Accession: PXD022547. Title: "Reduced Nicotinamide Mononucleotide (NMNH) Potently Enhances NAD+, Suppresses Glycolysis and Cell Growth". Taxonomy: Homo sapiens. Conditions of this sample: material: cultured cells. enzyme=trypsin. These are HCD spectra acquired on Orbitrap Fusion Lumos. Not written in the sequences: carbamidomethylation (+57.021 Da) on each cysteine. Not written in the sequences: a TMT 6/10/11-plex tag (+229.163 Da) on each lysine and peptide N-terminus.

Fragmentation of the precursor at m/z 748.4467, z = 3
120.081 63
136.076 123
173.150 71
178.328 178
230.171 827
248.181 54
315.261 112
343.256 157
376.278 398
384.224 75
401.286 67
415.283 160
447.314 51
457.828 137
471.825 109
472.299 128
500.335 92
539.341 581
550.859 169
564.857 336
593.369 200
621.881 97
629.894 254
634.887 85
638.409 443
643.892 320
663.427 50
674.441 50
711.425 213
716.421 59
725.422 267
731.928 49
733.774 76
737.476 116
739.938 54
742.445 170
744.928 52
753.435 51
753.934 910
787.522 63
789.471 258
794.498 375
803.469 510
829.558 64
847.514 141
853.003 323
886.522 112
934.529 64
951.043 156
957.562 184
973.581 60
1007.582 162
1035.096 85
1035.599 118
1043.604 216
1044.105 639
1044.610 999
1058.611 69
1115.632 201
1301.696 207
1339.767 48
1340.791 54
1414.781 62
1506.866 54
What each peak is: 376.278: y1, 539.341: y2, 638.409: y3, 737.476: y4, 794.498: y5, 957.562: y6, 1058.611: y7, 1115.632: y8, 1301.696: y10, 1414.781: y11, 886.522: y12^2+, 951.043: y13^2+, 343.256: b1, 472.299: b2, 829.558: b3, 415.283: b3^2+, 471.825: b4^2+, 500.335: b5^2+, 564.857: b6^2+, 593.369: b7^2+, 643.892: b8^2+, 725.422: b9^2+, 1506.866: b10, 753.934: b10^2+, 803.469: b11^2+, 853.003: b12^2+, 934.529: b13^2+, 634.887: b8-H2O^2+, 716.421: b9-H2O^2+, 744.928: b10-H2O^2+, 315.261: a1, 742.445: precursor-H2O^3+, 136.076: immonium Y, 230.171: tag ion
Proposed sequence: IEKIGEGTYGVVYK (confident)
Modifications: only the fixed ones; Monoisotopic mass: 2242.3182 Da; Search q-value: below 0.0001; From protein: Cyclin-dependent kinase 1 (CDK1, P06493); Location: 7-20; Neutral mass: 2242.318 Da